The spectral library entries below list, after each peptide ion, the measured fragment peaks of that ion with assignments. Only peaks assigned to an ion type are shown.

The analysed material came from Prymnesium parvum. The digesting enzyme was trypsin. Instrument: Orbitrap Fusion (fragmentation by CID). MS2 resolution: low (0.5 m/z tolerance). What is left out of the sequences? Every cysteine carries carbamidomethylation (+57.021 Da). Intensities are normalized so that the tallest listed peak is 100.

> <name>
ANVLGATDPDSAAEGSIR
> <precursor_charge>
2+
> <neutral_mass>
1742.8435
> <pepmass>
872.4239
mz	rel. int. %	annotation
285.2	39	b3
398.3	26	b4
432.2	41	y4
438.3	18	b5-NH3
455.3	13	b5
509.2	36	b6-NH3
526.3	47	b6
527.3	16	b6 isotope
561.4	21	y5
610.4	42	b7-NH3
627.4	27	b7
632.3	31	y6
724.4	23	b8-H2O
725.4	32	b8-NH3
726.5	10	b8-NH3 isotope
742.3	64	b8
743.3	29	b8 isotope
790.5	15	y8
1002.6	100	y10
1117.5	50	y11
1218.6	55	y12
1289.7	16	y13
1346.8	23	y14
ID confidence: 99%

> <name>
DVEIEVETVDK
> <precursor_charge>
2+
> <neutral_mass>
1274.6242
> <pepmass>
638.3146
mz	rel. int. %	annotation
187.2	39	a2
215.1	45	b2
262.1	16	y2
344.2	63	b3
457.2	48	b4
462.2	46	y4
531.3	32	y9++
586.3	49	b5
587.4	18	b5 isotope
591.3	37	y5
629.2	100	p-H2O++
685.3	32	b6
690.4	41	y6
814.5	23	b7
819.5	72	y7
820.5	18	y7 isotope
932.6	54	y8
996.5	21	b9-H2O
1061.6	64	y9
1062.6	53	y9 isotope
ID confidence: 99%